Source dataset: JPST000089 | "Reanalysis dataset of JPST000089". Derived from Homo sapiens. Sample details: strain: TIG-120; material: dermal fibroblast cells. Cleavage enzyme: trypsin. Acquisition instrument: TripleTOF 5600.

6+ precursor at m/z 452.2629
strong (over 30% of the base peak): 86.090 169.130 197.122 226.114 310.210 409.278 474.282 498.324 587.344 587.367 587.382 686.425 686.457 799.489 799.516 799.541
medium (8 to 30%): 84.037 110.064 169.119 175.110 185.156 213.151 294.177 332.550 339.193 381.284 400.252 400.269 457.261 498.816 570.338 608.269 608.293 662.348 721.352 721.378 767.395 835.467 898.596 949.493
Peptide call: NELHNLLDKPQLQGIPVLVLGNKR
Est. probability: 0.90
Mods: none | Chemical formula: C121H206N36O34 | Monoisotopic mass: 2707.5497 Da | Precursor error: -5.9 ppm | Intensity explained: 37% | Cleavages seen: 9 of 23 | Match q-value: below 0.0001 | Order not shown by the fragments: N1-N5, L7-D8, K9-I15, G21-R24
Marked peaks:
y5	587.367
y6	686.425
y7	799.516
y9++	498.324
y4	474.282
b6	721.352
y7++	400.269
b5	608.269
b8	949.493
y9+++	332.550
y8	898.596
y4-NH3	457.261
y5-NH3	570.338